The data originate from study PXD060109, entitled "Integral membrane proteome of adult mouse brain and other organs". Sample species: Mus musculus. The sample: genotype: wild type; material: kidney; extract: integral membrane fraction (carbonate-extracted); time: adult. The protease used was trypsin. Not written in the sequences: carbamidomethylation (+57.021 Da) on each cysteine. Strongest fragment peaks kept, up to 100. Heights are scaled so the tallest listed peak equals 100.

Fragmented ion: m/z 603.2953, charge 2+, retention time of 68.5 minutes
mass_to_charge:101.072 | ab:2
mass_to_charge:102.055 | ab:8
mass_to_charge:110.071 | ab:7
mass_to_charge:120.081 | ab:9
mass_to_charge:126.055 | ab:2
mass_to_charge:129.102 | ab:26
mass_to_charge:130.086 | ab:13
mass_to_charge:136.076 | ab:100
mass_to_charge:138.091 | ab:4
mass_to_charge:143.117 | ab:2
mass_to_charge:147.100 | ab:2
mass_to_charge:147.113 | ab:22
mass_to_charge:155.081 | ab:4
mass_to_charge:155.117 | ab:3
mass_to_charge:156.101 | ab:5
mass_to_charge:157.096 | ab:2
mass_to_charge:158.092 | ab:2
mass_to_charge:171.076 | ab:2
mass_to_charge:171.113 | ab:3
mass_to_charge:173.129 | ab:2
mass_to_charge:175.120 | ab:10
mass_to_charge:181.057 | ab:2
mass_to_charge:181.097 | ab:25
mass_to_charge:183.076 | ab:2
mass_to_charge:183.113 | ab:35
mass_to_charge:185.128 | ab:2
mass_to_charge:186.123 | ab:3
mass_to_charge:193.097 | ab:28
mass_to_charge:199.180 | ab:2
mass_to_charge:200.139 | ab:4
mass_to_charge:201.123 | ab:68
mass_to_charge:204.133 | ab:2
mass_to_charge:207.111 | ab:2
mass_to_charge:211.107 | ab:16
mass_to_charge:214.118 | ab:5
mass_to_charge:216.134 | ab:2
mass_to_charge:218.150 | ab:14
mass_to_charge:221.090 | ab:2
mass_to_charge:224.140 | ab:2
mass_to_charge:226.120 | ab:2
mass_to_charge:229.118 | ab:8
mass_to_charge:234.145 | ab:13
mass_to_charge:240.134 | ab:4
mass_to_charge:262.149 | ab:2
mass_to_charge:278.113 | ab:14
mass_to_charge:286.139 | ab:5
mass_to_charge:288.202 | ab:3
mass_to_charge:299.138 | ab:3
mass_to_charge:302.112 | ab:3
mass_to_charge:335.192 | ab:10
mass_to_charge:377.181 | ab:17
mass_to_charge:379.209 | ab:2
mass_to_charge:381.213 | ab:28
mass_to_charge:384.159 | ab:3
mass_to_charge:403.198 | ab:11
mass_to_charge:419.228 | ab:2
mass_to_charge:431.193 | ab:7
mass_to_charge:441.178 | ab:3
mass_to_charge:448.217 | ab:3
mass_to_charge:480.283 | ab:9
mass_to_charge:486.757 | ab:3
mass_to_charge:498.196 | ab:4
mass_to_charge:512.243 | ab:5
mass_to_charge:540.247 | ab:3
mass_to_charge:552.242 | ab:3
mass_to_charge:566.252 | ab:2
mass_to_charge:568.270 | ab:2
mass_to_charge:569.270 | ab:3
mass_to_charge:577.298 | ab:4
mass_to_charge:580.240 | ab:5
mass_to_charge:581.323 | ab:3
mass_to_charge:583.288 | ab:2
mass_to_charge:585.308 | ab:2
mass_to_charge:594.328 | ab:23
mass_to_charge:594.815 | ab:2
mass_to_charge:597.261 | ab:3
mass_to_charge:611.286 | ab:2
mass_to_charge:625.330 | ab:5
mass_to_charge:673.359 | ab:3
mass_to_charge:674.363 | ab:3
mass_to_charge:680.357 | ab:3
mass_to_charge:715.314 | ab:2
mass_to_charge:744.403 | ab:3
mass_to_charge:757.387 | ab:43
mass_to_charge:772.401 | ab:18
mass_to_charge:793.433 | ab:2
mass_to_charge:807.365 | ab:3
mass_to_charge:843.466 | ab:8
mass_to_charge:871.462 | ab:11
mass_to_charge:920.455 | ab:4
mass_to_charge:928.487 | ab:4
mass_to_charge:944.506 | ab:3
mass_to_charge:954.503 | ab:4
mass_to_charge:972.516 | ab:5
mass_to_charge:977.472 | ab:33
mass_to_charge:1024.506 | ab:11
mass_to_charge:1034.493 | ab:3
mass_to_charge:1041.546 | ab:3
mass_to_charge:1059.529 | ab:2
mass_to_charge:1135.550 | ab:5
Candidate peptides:
1) EVGYYNVYAK (99%)
Mods: none; Formula: C57H80N12O17; Bonds covered: 8 of 9; Source protein: Extracellular calcium-sensing receptor (Casr, Q9QY96); Precursor neutral mass: 1204.576 Da; Order not shown by the fragments: E1-V2
Fragment ions: 147.113 -> y1 +K; 218.150 -> y2 +A; 381.213 -> y3 +Y; 480.283 -> y4 +V; 594.328 -> y5 +N; 757.387 -> y6 +Y; 920.455 -> y7 +Y; 977.472 -> y8 +G; 229.118 -> b2 +EV; 286.139 -> b3 +G; 129.102 -> y1-H2O; 130.086 -> y1-NH3; 200.139 -> y2-H2O; 577.298 -> y5-NH3; 211.107 -> b2-H2O; 431.193 -> b4-H2O; 807.365 -> b7-H2O; 102.055 -> a1; 201.123 -> a2; 157.096 -> int VG; 186.123 -> int NV-CO; 193.097 -> int GY-CO; 214.118 -> int NV; 221.090 -> int GY; 278.113 -> int YN; 377.181 -> int YNV; 441.178 -> int YYN; 448.217 -> int NVYA; 498.196 -> int GYYN; 540.247 -> int YYNV; 136.076 -> imm. Y